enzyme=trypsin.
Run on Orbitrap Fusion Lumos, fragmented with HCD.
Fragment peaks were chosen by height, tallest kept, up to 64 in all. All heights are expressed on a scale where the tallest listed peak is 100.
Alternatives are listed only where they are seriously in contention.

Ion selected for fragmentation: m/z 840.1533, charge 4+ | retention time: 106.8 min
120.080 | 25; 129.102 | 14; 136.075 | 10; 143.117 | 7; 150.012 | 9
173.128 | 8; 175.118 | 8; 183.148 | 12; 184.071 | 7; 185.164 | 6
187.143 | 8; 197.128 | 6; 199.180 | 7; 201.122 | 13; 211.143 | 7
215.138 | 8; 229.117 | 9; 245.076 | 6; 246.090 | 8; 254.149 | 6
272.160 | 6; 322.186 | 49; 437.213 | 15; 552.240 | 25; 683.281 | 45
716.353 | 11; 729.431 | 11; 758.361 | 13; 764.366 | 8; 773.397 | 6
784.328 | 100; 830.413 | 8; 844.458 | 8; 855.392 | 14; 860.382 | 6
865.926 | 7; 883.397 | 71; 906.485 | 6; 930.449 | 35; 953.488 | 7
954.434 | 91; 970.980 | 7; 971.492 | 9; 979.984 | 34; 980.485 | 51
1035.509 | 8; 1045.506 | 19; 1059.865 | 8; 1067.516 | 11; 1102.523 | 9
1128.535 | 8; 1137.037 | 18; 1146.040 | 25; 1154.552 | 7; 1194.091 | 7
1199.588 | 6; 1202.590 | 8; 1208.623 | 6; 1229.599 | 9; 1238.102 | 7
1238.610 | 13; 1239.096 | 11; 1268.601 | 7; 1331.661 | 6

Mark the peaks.
immonium F (120.080), b2++ (129.102), internal SL-CO (173.128), y1+ (175.118), internal TI-CO (187.143), internal TI-H2O (197.128), internal SL (201.122), internal TI (215.138), internal DL (229.117), internal ED (245.076), internal MN (246.090), internal SLA-H2O (254.149), internal SLA (272.160), y2+ (322.186), y3+ (437.213), y4+ (552.240), y5+ (683.281), b12++ (716.353), b6+ (729.431), b20+++ (764.366), y6+ (784.328), b14++ (830.413), b7+ (844.458), b15++ (865.926), y7+ (883.397), b16++ (930.449), y8+ (954.434), b17-H2O++ (970.980), b17++ (979.984), b17++ isotope (980.485), b18++ (1045.506), y9+ (1067.516), b19++ (1102.523), b20-H2O++ (1137.037), b20++ (1146.040), y10+ (1154.552), b21++ (1202.590), b22-NH3++ (1229.599), b22++ (1238.102), b22++ isotope (1238.610), y11+ (1268.601)

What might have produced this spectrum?
1. KKMDLIDLEDETIDAEVMNSLAVTMDDFR: very strong, 99%

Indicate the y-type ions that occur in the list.
y1, y2, y3, y4, y5, y6, y7, y8, y9, y10 and y11.